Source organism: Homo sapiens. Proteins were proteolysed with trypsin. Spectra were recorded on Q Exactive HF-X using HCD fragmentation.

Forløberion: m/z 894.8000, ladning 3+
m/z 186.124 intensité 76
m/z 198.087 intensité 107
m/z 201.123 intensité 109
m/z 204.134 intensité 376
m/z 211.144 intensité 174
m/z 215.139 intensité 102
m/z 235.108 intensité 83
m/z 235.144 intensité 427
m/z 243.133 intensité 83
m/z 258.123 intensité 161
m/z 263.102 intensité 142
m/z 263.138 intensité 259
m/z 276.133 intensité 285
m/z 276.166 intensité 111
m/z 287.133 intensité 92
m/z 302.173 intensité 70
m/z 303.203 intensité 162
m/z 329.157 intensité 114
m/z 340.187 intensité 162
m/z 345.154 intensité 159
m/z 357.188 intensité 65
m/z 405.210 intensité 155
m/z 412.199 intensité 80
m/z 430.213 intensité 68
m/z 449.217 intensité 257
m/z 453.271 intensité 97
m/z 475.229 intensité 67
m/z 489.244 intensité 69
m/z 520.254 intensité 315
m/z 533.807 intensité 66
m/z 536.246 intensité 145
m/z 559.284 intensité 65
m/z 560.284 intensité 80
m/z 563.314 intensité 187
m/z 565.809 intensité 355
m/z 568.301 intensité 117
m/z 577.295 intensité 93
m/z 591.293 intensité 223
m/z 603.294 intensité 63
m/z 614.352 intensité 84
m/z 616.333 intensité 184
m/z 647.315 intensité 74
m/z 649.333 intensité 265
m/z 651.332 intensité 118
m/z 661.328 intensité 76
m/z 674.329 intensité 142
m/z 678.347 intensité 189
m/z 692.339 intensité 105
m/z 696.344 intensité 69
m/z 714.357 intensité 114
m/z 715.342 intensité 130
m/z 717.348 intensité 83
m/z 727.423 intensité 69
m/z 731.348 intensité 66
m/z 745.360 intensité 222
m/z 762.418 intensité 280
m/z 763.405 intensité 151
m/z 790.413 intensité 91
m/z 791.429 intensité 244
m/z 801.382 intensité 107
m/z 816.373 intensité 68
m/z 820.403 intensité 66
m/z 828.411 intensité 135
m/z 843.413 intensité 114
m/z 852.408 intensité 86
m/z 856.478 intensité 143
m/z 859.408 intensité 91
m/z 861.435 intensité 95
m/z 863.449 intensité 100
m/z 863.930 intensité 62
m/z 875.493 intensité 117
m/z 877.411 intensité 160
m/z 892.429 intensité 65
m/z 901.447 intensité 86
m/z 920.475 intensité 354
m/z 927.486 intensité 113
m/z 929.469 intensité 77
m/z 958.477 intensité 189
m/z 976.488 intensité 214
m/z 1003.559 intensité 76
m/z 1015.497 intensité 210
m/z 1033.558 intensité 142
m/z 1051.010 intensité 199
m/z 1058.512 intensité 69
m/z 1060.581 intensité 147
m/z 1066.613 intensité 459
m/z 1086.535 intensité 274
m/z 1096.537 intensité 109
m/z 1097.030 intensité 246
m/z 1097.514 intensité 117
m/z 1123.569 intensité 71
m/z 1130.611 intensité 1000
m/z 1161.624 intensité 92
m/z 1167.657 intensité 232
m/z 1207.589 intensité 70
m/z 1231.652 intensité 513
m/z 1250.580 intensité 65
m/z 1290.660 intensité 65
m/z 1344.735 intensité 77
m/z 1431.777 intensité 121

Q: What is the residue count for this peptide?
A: It contains 25 residues.

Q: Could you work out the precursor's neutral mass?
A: 2681.378 Da [(m/z − 1.00728) × 3].

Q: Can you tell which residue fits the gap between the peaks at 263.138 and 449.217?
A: Observed 186.079, residue mass 186.079, matched to tryptophan (W).

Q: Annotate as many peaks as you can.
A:
y2 +GK	204.134
y3 +V	303.203
y6 +DM[Oxidation]I	678.347
y7 +I	791.429
y8 +E	920.475
y9 +I	1033.558
y10 +P	1130.611
y10++	565.809
y11 +T	1231.652
y11++	616.333
y12 +I	1344.735
y13 +S	1431.777
b2 +YV	263.138
b3 +W	449.217
b4 +A	520.254
b5 +A	591.293
b6 +T	692.339
b8 +AG	820.403
b9 +G	877.411
b10 +V	976.488
y2-H2O	186.124
y6-CH4SO	614.352
y6-NH3	661.328
y8-CH4SO	856.478
y10-CH4SO	1066.613
y10-CH4SO++	533.807
y11-CH4SO	1167.657
b6-H2O	674.329
b7-H2O	745.360
b9-H2O	859.408
b10-H2O	958.477
a2	235.144
internal SI	201.123
internal PI	211.144
internal IT	215.139
internal IE	243.133
internal WA	258.123
internal FQ	276.133
internal TAGG	287.133
internal SIT	302.173
internal PIE	340.187
internal PIEI	453.271
internal PIEID	568.301

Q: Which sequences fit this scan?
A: YVWAATAGGVFQSITPIEIDM[Oxidation]IVGK, 99%